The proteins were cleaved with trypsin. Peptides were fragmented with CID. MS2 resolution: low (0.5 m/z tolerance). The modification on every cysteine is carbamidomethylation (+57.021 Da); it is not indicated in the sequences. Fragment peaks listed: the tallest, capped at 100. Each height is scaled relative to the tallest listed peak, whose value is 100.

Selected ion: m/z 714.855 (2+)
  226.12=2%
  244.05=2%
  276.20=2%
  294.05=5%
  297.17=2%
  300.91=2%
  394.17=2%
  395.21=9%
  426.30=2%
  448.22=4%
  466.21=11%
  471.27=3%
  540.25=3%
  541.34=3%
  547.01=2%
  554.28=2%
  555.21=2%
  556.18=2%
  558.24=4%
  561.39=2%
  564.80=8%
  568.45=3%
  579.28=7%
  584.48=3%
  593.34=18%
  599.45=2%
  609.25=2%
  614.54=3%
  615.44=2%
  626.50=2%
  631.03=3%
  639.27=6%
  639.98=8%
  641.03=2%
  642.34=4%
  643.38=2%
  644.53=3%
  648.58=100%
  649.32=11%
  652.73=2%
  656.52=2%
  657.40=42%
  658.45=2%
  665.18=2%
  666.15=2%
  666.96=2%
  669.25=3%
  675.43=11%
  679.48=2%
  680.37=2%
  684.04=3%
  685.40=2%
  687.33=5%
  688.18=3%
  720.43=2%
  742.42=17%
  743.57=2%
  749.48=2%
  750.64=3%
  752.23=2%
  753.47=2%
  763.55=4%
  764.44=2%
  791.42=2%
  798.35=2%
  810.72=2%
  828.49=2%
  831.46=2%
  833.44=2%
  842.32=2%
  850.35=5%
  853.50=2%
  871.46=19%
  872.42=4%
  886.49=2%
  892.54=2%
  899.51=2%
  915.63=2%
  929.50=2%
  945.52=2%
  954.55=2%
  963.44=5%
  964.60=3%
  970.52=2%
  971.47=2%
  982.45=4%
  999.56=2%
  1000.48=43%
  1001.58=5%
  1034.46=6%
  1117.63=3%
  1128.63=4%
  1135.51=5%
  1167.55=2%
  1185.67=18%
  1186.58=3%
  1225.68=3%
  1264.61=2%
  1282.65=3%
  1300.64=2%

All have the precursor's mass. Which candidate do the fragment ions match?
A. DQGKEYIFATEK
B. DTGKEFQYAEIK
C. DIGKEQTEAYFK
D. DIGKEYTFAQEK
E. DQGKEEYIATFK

E (DQGKEEYIATFK).

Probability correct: 99%
Interpreted peaks:
244.05 b2
294.05 y2
395.21 y3
448.22 y4-H2O
466.21 y4
540.25 b5-H2O
558.24 b5
561.39 y5-H2O
564.80 y9++
579.28 y5
593.34 y10++
648.58 y11-H2O++
657.40 y11++
669.25 b6-H2O
687.33 b6
742.42 y6
743.57 y6 isotope
850.35 b7
871.46 y7
872.42 y7 isotope
963.44 b8
964.60 b8 isotope
982.45 y8-H2O
1000.48 y8
1001.58 y8 isotope
1034.46 b9
1128.63 y9
1135.51 b10
1167.55 y10-H2O
1185.67 y10
1186.58 y10 isotope
1282.65 b11